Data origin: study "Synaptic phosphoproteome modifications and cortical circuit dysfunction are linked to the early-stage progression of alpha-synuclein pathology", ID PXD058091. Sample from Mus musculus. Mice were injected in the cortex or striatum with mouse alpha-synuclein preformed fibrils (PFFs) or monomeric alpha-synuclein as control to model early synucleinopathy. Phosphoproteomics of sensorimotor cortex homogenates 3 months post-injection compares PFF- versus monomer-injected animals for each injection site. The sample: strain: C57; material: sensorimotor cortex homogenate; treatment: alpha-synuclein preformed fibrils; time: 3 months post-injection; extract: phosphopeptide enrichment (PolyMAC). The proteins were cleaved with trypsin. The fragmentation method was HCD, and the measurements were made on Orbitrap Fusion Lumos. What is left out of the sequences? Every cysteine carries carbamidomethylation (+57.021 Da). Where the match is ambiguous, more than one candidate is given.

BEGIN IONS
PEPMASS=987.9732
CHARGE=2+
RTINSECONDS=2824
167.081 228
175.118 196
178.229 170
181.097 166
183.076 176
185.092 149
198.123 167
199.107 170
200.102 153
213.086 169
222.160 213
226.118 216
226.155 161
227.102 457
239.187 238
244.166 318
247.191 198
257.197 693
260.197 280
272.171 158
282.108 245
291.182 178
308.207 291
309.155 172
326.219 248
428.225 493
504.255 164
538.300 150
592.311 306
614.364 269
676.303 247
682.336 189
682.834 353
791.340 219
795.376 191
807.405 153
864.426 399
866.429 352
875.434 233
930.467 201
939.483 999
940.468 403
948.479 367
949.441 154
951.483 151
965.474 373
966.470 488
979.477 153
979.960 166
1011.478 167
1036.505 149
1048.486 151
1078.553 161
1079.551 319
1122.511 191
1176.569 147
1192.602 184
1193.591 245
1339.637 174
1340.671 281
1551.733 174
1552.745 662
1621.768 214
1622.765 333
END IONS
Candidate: KKS(ph)PDFNLTGSQSNMLK [99%]
PTMs: phosphorylation on S3 | Share of listed intensity explained: 20% | Backbone bonds with an ion: 9 of 16 | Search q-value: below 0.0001 | Neutral mass: 1973.932 Da | Order not fixed by the main ion series: P4-F6, S11-Q12, S13-M15, L16-K17
Interpreted peaks: 257.20 (b2), 864.43 (y8), 965.47 (y9), 592.31 (y5), 260.20 (y2), 326.22 (b3-H3PO4), 239.19 (b2-H2O), 1192.60 (y11), 1551.73 (y14), 1078.55 (y10), 807.41 (y7), 538.30 (b5-H3PO4)